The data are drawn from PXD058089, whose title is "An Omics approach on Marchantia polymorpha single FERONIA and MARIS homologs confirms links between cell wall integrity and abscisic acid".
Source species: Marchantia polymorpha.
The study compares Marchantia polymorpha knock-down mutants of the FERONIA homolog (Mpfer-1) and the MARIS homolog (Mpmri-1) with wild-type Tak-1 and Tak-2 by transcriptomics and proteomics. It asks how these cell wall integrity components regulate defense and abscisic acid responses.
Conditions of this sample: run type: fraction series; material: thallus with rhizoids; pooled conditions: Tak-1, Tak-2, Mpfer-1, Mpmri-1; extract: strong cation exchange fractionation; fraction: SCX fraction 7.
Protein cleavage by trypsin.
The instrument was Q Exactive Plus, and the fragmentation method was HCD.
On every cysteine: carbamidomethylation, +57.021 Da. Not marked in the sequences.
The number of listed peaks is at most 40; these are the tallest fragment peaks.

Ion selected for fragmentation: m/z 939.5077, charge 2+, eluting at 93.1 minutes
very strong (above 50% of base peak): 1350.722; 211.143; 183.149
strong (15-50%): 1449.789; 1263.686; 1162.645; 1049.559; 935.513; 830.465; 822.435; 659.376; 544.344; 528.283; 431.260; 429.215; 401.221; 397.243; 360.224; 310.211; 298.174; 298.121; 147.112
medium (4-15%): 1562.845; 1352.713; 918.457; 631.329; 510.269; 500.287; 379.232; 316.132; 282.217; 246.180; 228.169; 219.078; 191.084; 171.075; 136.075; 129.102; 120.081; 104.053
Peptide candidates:
  MSPLVSTLNLYDIANVK - 99%
Calculated monoisotopic mass: 1876.9968 Da
Intensity explained: 93%
Backbone bonds with an ion: 15 of 16
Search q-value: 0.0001
Observed mass: 1877.001 Da
Residues the ladder does not order: M1-S2
Assignments:
104.05  imm M
129.10  y1-H2O
136.08  imm Y
147.11  y1
183.15  PL-CO internal
191.08  a2
211.14  PL internal
219.08  b2
228.17  y2-H2O
246.18  y2
298.12  b3-H2O
298.17  SPL internal
310.21  PLV internal
316.13  b3
360.22  y3
397.24  SPLV internal
401.22  a4
429.22  b4
431.26  y4
500.29  a5
510.27  b5-H2O
528.28  b5
544.34  y5
659.38  y6
822.44  y7
830.47  y15++
935.51  y8
1049.56  y9
1162.65  y10
1263.69  y11
1350.72  y12
1449.79  y13